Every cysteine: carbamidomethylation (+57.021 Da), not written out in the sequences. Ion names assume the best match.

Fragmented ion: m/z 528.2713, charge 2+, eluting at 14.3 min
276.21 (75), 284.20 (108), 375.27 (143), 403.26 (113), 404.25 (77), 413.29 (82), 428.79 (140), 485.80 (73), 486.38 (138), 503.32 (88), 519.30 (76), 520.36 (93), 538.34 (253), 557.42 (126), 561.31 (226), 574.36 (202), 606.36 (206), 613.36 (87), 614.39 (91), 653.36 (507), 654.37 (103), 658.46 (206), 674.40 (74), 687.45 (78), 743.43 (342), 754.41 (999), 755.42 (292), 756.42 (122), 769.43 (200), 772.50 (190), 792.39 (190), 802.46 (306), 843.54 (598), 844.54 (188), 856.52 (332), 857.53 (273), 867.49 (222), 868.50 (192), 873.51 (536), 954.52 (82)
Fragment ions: y2 at 276.21, b3-18 at 284.20, y3 at 375.27, b4 at 403.26, p-18^2 at 519.30, y4-18 at 520.36, y4 at 538.34, y5 at 653.36, y5 13C at 654.37, y6 at 754.41, y6 13C at 755.42, y7 at 867.49, y8 at 954.52
Best hit: TSLTDYVTR
Posterior probability: 99%
Other contenders: none in contention
Mods: none
Theoretical neutral mass: 1054.5295 Da
Share of listed intensity explained: 36%
Bonds covered: 7 of 8
Precursor neutral mass: 1054.528 Da
Order taken from the database: T8-R9

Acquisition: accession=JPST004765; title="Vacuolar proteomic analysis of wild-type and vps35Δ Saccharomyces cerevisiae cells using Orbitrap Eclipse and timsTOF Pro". Sample source (organism): Saccharomyces cerevisiae. Sample conditions: strain: BY4741; material: isolated vacuoles; genotype: wild type; time: stationary phase. The protease here was trypsin. Fragment masses are of low resolution, good to about 0.5 m/z.